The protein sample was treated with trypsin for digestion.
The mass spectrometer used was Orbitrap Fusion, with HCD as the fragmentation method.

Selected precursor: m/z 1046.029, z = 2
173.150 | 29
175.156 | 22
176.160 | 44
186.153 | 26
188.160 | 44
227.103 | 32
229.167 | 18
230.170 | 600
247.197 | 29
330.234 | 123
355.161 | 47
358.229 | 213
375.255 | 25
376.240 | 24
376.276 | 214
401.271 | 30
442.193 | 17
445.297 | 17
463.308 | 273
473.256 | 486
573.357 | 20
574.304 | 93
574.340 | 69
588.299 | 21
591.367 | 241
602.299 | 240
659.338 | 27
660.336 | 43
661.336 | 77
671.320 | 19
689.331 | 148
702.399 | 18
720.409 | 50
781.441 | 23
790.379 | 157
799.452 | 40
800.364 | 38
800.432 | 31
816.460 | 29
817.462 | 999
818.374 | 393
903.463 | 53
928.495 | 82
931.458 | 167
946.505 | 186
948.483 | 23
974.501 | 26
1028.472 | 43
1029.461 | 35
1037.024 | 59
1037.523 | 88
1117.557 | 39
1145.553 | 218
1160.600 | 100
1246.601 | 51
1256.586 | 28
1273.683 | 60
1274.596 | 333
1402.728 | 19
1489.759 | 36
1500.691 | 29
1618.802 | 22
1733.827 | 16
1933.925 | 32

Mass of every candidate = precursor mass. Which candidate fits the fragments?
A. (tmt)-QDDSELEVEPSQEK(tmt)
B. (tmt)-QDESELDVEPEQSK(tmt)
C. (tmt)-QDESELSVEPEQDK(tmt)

Selected: B, (tmt)-QDESELDVEPEQSK(tmt). b and y ion matches: 10 for A, 21 for B and 16 for C.

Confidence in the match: high, 99%
Fragment ions: [(227.103, "int. EP"), (230.170, "cleaved tag"), (330.234, "a1"), (355.161, "int. PEQ"), (358.229, "b1"), (376.276, "y1"), (442.193, "int. PEQS"), (445.297, "y2-18"), (463.308, "y2"), (473.256, "b2"), (573.357, "y3-18"), (574.304, "a3"), (574.340, "y3-17"), (591.367, "y3"), (602.299, "b3"), (661.336, "a4"), (671.320, "b4-18"), (689.331, "b4"), (702.399, "y4-18"), (720.409, "y4"), (790.379, "a5"), (799.452, "y5-18"), (800.364, "b5-18"), (800.432, "y5-17"), (817.462, "y5"), (818.374, "b5"), (903.463, "a6"), (928.495, "y6-18"), (931.458, "b6"), (946.505, "y6"), (1028.472, "b7-18"), (1029.461, "b7-17"), (1037.024, "precursor-18^2+"), (1037.523, "precursor-17^2+"), (1117.557, "a8"), (1145.553, "b8"), (1160.600, "y8"), (1246.601, "a9"), (1256.586, "b9-18"), (1273.683, "y9"), (1274.596, "b9"), (1402.728, "y10"), (1489.759, "y11"), (1500.691, "b11"), (1618.802, "y12"), (1733.827, "y13")]